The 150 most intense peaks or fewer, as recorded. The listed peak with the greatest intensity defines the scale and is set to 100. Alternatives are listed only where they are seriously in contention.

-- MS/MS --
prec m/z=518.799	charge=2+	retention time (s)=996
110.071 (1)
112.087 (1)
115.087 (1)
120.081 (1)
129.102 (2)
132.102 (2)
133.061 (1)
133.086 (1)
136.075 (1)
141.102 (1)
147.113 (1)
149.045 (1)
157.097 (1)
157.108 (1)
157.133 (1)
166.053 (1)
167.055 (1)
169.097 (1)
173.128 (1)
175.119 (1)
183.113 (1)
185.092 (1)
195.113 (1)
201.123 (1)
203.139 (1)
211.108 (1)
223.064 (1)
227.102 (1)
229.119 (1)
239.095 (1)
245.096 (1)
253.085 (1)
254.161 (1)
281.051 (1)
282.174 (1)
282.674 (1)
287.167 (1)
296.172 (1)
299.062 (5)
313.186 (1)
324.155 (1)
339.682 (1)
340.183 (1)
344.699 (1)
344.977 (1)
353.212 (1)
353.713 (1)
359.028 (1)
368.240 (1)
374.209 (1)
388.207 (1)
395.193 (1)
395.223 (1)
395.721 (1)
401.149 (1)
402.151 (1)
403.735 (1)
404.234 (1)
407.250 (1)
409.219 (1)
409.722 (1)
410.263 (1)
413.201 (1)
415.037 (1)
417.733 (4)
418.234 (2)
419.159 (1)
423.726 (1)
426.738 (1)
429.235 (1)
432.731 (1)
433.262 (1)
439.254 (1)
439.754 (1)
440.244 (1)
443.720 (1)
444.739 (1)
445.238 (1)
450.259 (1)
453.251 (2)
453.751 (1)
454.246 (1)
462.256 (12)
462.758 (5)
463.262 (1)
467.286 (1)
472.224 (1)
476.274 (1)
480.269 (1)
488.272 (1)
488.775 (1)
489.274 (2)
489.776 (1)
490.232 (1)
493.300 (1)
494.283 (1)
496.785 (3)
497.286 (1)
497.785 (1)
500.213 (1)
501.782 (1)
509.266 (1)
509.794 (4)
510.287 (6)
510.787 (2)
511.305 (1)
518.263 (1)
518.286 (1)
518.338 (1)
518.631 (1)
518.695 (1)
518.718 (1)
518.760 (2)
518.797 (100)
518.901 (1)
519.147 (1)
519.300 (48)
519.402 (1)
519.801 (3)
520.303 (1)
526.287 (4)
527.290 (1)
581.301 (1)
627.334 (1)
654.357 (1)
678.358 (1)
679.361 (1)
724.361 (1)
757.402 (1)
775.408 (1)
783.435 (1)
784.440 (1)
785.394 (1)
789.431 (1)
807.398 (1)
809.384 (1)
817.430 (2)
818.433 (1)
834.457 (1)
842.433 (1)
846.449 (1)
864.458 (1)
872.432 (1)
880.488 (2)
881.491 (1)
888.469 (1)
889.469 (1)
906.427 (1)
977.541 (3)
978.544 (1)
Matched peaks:
132.102 y1 +I
203.139 y2 +A
429.235 y4 +PE
526.287 y5 +P
627.334 y6 +T
783.435 y7 +R
880.488 y8 +P
254.161 b2 +RP
410.263 b3 +R
511.305 b4 +T
353.212 b6++ +PP
834.457 b7 +E
417.733 b7++
453.251 b8++ +A
493.300 b4-H2O
494.283 b4-NH3
296.172 b5-NH3++
344.699 b6-NH3++
817.430 b7-NH3
409.219 b7-NH3++
888.469 b8-NH3
444.739 b8-NH3++
509.794 prec-H2O++
510.287 prec-NH3++
518.797 prec++
324.155 internal-PPE
395.193 internal-PPEA
678.358 internal-PRTPPE
112.087 immonium R-NH3
353.713 b6++ isotope
409.722 b7-NH3++ isotope
418.234 b7++ isotope
445.238 b8-NH3++ isotope
453.751 b8++ isotope
510.787 prec-NH3++ isotope
519.300 prec++ isotope
519.801 prec++ 2nd isotope
520.303 prec++ 3rd isotope
527.290 y5 isotope
679.361 internal-PRTPPE isotope
784.440 y7 isotope
818.433 b7-NH3 isotope
881.491 y8 isotope
889.469 b8-NH3 isotope
Peptide call: RPRTPPEAI (confidence 99%)
Modifications: none; Chemical formula: C45H77N15O13; Calculated mass: 1035.5825 Da; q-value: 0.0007; Source protein: Glycogen synthase kinase-3 beta (GSK3B, P49841); Residues: 306-314; Protein's organism: Homo sapiens; Stretches of unproven order: none

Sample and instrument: Organism(s): Homo sapiens. Sample conditions: strain: LP-1; material: cell line MHC class I immunopeptides; extract: 50% acetonitrile C18 elution. Enzyme: none (no digestion step). The measurements used Q Exactive as the mass spectrometer and HCD for fragmentation.